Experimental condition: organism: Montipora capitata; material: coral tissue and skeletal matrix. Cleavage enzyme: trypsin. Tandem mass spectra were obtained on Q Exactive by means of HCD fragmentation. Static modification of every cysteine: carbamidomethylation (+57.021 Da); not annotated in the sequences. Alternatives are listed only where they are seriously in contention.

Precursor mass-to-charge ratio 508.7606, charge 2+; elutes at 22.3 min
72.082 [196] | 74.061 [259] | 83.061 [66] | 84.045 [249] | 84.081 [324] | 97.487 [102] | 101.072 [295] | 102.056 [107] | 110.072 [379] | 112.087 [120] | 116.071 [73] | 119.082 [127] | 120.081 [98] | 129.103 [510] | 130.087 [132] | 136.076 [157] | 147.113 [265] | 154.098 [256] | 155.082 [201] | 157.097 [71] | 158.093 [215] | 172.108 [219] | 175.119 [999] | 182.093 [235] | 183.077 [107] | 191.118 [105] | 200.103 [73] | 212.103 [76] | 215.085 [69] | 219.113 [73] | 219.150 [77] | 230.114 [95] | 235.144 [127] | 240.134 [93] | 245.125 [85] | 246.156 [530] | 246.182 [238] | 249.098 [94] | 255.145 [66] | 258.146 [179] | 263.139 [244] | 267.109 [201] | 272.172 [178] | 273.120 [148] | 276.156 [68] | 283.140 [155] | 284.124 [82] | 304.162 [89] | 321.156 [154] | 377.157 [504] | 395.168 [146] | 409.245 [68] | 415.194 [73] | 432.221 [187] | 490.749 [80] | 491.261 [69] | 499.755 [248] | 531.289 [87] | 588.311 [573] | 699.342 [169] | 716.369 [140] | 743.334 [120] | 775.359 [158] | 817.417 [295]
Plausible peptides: {"QATQGVQER": "confident, 99%"}
Modifications: none; Elemental formula: C40H69N15O16; Intensity explained: 43%; Cleavages seen: 7 of 8; Order taken from the database: Q1-A2
Peak identities:
- y1, 175.119
- y5, 588.311
- a1, 101.072
- y7, 817.417
- T immonium, 74.061
- E-18 immonium, 84.045
- parent-18(2+), 499.755
- b2-18, 182.093
- a2, 172.108
- y1-17, 158.093
- V immonium, 72.082
- y3, 432.221
- y6-17, 699.342
- b3-18, 283.140
- y6, 716.369
- R-17 immonium, 112.087
- b2-17, 183.077
- E immonium, 102.056
- y2, 304.162
- y4, 531.289
- b3-17, 284.124
- y3-17, 415.194
- b2, 200.103